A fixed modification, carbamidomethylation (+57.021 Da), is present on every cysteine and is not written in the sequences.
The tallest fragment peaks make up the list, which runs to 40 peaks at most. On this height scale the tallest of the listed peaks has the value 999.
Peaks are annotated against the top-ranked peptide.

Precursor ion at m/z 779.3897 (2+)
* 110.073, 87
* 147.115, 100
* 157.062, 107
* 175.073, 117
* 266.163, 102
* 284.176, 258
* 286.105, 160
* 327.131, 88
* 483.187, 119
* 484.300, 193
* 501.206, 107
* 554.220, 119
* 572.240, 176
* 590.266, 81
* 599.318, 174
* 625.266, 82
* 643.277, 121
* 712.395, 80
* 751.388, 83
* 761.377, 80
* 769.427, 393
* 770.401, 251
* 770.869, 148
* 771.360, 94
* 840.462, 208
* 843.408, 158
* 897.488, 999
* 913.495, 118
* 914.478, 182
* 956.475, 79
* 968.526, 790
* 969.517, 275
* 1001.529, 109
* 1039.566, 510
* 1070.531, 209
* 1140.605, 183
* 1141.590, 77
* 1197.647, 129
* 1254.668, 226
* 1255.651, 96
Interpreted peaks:
1070.531	y9
843.408	y7
770.869	prec-17^2+
110.073	imm H
956.475	y8
Candidate peptides:
  GTTEVNIDSETVHR, probability 60%
  another sequence or form, probability 40%
Observed mass: 1556.765 Da

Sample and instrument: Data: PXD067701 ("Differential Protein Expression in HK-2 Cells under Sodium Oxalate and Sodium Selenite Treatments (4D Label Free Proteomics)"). Derived from Homo sapiens. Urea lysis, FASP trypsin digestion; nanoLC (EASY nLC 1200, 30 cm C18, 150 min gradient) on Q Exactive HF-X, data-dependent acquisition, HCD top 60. Sample conditions: strain: HK-2; material: cells. The protease here was trypsin. The technique used to fragment the peptides was HCD.